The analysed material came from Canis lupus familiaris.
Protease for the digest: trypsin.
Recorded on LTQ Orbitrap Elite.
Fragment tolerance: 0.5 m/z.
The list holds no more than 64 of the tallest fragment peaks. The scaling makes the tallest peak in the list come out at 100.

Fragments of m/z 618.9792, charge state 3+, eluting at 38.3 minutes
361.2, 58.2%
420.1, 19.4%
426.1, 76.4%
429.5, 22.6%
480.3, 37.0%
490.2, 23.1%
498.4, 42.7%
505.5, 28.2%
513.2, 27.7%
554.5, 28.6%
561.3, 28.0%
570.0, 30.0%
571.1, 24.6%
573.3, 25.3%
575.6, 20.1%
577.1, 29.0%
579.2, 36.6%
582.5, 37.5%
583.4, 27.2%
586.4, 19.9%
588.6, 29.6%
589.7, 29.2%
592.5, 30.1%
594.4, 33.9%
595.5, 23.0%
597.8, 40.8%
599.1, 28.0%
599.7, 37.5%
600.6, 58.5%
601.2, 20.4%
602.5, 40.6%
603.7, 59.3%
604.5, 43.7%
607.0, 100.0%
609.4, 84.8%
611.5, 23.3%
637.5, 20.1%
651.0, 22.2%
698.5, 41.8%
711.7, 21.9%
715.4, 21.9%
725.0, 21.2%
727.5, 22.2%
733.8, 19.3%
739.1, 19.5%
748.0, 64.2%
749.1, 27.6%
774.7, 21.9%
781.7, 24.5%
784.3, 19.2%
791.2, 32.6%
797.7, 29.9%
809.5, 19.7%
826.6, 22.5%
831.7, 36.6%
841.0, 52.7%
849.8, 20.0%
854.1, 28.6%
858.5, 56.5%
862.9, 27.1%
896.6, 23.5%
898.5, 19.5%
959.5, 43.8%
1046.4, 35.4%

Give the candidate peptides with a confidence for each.
1. RTPAPASQSTC(+57.02)SLHSVR (0.99)

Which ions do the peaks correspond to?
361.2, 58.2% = y(3)
420.1, 19.4% = none
426.1, 76.4% = none
429.5, 22.6% = none
480.3, 37.0% = y(8)++
490.2, 23.1% = none
498.4, 42.7% = y(4)
505.5, 28.2% = none
513.2, 27.7% = none
554.5, 28.6% = none
561.3, 28.0% = none
570.0, 30.0% = none
571.1, 24.6% = none
573.3, 25.3% = none
575.6, 20.1% = none
577.1, 29.0% = none
579.2, 36.6% = b(11)++
582.5, 37.5% = none
583.4, 27.2% = none
586.4, 19.9% = none
588.6, 29.6% = none
589.7, 29.2% = none
592.5, 30.1% = none
594.4, 33.9% = b(6)
595.5, 23.0% = none
597.8, 40.8% = none
599.1, 28.0% = none
599.7, 37.5% = none
600.6, 58.5% = none
601.2, 20.4% = none
602.5, 40.6% = none
603.7, 59.3% = none
604.5, 43.7% = none
607.0, 100.0% = none
609.4, 84.8% = none
611.5, 23.3% = y(5)
637.5, 20.1% = none
651.0, 22.2% = none
698.5, 41.8% = y(6)
711.7, 21.9% = none
715.4, 21.9% = y(13)++
725.0, 21.2% = none
727.5, 22.2% = none
733.8, 19.3% = none
739.1, 19.5% = none
748.0, 64.2% = b(14)++
749.1, 27.6% = none
774.7, 21.9% = none
781.7, 24.5% = none
784.3, 19.2% = none
791.2, 32.6% = none
797.7, 29.9% = none
809.5, 19.7% = b(8)
826.6, 22.5% = none
831.7, 36.6% = none
841.0, 52.7% = b(16)++
849.8, 20.0% = none
854.1, 28.6% = none
858.5, 56.5% = y(7)
862.9, 27.1% = none
896.6, 23.5% = b(9)
898.5, 19.5% = none
959.5, 43.8% = y(8)
1046.4, 35.4% = y(9)

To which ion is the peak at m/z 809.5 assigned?
The annotation at m/z 809.5 is b(8), which stands for the first 8 residues (RTPAPASQ), charge 1+.

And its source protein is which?
ITPR interacting domain containing 2 (ITPRID2, A0A8C0TE66), residues 1381 to 1397 (shared; other genes: 3).

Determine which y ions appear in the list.
y3, y4, y5, y6, y7, y8, y9 and y13.

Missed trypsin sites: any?
1; cleavage was missed after R1.